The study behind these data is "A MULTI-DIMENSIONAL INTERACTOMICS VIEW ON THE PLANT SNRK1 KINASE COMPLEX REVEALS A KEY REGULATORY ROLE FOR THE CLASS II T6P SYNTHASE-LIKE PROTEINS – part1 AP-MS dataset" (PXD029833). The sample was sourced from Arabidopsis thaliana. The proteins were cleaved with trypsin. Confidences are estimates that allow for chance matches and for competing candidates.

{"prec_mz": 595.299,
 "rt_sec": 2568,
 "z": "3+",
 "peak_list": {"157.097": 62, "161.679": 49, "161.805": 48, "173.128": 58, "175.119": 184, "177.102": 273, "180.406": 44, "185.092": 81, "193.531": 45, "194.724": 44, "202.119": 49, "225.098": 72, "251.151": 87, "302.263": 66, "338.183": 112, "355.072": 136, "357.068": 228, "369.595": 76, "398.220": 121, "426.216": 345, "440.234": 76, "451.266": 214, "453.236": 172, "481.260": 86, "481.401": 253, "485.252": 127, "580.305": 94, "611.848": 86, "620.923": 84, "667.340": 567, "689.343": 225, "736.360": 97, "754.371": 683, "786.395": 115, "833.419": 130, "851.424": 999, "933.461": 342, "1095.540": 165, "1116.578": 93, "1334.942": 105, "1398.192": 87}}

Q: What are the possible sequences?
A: GFFLHSPFPSSEIYR (very strong)

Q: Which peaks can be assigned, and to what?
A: 157.10 is int. SP-CO, 175.12 is y1, 177.10 is a2, 185.09 is int. SP, 225.10 is int. HS, 251.15 is int. LH, 338.18 is y2, 398.22 is int. FLH, 426.22 is y7²⁺, 451.27 is y3, 485.25 is int. FLHS, 580.31 is y4, 667.34 is y5, 689.34 is b6, 736.36 is y6-H2O, 754.37 is y6, 786.40 is b7, 833.42 is y7-H2O, 851.42 is y7, 933.46 is b8, 1095.54 is y9

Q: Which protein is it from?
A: Probable alpha,alpha-trehalose-phosphate synthase [UDP-forming] 10 (TPS10, O80738), residues 226 to 240 (other genes whose proteins hold it: 11).

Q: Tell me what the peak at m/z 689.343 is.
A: The ion b6 gives the peak at m/z 689.343; it corresponds to the first 6 residues (GFFLHS), charge 1+.